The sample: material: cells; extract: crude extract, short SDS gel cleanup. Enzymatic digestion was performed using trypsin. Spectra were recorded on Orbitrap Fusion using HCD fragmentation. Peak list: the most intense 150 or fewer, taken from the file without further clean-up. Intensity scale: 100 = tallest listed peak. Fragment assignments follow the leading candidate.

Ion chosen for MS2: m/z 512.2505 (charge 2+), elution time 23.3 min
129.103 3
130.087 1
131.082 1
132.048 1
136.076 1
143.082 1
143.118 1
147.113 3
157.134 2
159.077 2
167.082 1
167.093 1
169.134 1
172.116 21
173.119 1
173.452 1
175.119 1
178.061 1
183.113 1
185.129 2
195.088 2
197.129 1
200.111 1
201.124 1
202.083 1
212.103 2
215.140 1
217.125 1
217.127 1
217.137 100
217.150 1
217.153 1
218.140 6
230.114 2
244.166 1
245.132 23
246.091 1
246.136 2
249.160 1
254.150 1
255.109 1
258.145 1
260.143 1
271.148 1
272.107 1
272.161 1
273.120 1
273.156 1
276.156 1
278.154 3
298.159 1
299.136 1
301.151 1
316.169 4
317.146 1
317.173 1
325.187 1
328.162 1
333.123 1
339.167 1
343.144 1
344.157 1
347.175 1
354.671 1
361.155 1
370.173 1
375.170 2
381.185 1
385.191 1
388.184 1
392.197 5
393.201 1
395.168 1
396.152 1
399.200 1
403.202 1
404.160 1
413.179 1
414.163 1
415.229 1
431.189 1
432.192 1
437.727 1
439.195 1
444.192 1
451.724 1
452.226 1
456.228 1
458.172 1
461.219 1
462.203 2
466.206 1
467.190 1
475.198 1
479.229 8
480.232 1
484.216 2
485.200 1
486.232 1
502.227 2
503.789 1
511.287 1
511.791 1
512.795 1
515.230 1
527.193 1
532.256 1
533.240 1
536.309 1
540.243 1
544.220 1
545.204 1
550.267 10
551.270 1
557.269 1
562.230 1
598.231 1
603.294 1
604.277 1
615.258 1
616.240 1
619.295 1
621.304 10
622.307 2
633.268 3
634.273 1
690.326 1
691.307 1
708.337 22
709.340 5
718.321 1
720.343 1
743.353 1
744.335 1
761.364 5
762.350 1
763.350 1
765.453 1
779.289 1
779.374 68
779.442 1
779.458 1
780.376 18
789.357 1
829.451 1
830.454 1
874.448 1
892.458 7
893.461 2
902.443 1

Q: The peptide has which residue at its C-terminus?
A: That is lysine (K).

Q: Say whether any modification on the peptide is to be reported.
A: None.

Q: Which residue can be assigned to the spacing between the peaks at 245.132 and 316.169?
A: The gap is 71.037, which matches alanine (A), residue mass 71.037.

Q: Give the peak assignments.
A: 129.103 y1-H2O, 130.087 y1-NH3, 131.082 int(AS-CO), 143.082 int(AA), 147.113 y1, 157.134 int(IA-CO), 159.077 int(AS), 185.129 int(IA), 202.083 int(SN), 212.103 int(ASA-H2O), 217.137 a2, 218.140 a2 isotope, 230.114 int(ASA), 245.132 b2, 246.091 int(NM), 246.136 b2 isotope, 254.150 int(IAS-H2O), 255.109 int(ASN-H2O), 260.143 y2-H2O, 272.161 int(IAS), 273.120 int(ASN), 278.154 y2, 298.159 b3-H2O, 301.151 int(ASAA), 316.169 b3, 317.146 int(SAAS), 317.173 b3 isotope, 333.123 int(SNM), 344.157 int(AASN), 354.671 y7^2, 375.170 y3-NH3, 381.185 y8-H2O^2, 385.191 b4-H2O, 392.197 y3, 393.201 y3 isotope, 403.202 b4, 404.160 int(ASNM), 437.727 y9-H2O^2, 456.228 b5-H2O, 461.219 y4-H2O, 462.203 y4-NH3, 479.229 y4, 480.232 y4 isotope, 532.256 y5-H2O, 533.240 y5-NH3, 550.267 y5, 551.270 y5 isotope, 603.294 y6-H2O, 604.277 y6-NH3, 621.304 y6, 622.307 y6 isotope, 690.326 y7-H2O, 691.307 y7-NH3, 708.337 y7, 709.340 y7 isotope, 761.364 y8-H2O, 762.350 y8-NH3, 763.350 y8-NH3 isotope, 779.374 y8, 780.376 y8 isotope, 874.448 y9-H2O, 892.458 y9, 893.461 y9 isotope

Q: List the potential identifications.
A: MIASAASNMK
Conf.: very strong, 99%

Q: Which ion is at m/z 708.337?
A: The peak at m/z 708.337 is y7: the last 7 residues (SAASNMK), charge 1+.

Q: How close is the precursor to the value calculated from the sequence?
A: With a calculated m/z of 512.2517, the error comes to -2.4 ppm.